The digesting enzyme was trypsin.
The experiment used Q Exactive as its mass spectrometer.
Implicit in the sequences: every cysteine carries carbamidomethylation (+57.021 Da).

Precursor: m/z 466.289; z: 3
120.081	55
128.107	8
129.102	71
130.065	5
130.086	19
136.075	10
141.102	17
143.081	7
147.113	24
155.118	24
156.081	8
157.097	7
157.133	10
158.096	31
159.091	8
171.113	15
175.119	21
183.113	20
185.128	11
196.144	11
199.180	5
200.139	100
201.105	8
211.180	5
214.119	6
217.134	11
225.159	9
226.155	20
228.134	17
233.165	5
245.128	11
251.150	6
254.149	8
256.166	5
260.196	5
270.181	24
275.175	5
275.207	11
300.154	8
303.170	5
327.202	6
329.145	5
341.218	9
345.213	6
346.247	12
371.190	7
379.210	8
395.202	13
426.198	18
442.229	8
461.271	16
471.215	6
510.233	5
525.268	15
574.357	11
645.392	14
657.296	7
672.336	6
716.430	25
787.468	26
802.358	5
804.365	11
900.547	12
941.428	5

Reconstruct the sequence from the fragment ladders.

The 3+ precursor ion, m/z 466.289, has neutral mass 1395.845 Da.

y ladder (C-terminus first), start = water + proton (19.018):
y1 147.113: +128.095 = K
y2 275.207: +128.094 = K
y3 346.247: +71.040 = A
y4 461.271: +115.024 = D
y5 574.357: +113.086 = L/I
y6 645.392: +71.035 = A
y7 716.430: +71.038 = A
y8 787.468: +71.038 = A
y9 900.547: +113.079 = L/I
Remaining mass between the last y ion and MH+: 496.31 = a stretch of undetermined residues

b series (read from the N-terminus; start 1.007, a proton):
b2 228.134: +227.127 = a gap that could be A + R, or L/I + N, or Q + V
b3 341.218: +113.084 = L/I

Across the two ladders, b 341.218 to the complement of y 900.547: 156.09 = a gap that could be R, or G + V

From these steps alone: {227.127}L{156.09}LAAALDAKK. Each L may be isoleucine.

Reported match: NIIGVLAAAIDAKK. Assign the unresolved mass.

227.127 = NI (calculated 227.127)
156.09 = GV (calculated 156.090)
Calculated mass 1395.845 Da; observed 1395.845 Da.

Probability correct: 99%
Annotated peaks: [(129.102, "y1-H2O+"), (130.086, "y1-NH3+"), (147.113, "y1+"), (200.139, "a2+"), (214.119, "int(AAA)"), (228.134, "b2+"), (256.166, "int(LAA)"), (270.181, "int(IGV)"), (275.207, "y2+"), (300.154, "int(AID)"), (327.202, "int(LAAA)"), (341.218, "b3+"), (346.247, "y3+"), (371.190, "int(AAID)"), (461.271, "y4+"), (574.357, "y5+"), (645.392, "y6+"), (716.430, "y7+"), (787.468, "y8+"), (900.547, "y9+")]